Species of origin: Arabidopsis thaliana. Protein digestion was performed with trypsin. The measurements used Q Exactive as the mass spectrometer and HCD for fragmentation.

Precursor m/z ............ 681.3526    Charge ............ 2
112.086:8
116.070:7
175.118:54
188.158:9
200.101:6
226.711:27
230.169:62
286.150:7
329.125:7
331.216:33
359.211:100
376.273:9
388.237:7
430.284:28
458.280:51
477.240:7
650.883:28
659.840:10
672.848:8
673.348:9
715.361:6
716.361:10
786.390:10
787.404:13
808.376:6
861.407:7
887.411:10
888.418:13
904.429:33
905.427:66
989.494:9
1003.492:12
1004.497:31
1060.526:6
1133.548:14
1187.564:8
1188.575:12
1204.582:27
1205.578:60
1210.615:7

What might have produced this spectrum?
1. (tmt)-EVPC(cam)ATTAQR | firm, 99%

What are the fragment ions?
| m/z | ion |
|---|---|
| 359.211 | b(1) |
| 230.169 | cleaved tag |
| 175.118 | y(1) |
| 458.280 | b(2) |
| 331.216 | a(1) |
| 904.429 | y(8) |
| 430.284 | a(2) |
| 1003.492 | y(9) |
| 887.411 | y(8)-NH3 |
| 786.390 | b(5) |
| 673.348 | parent-NH3 2+ M+1 |
| 112.086 | immonium R-NH3 |
| 672.848 | parent-NH3 2+ |
| 329.125 | internal PC(cam)A |
| 286.150 | y(2)-NH3 |
| 715.361 | b(4) |
| 200.101 | internal AQ |

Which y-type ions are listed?
y1, y8 and y9.

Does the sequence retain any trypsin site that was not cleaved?
No missed sites.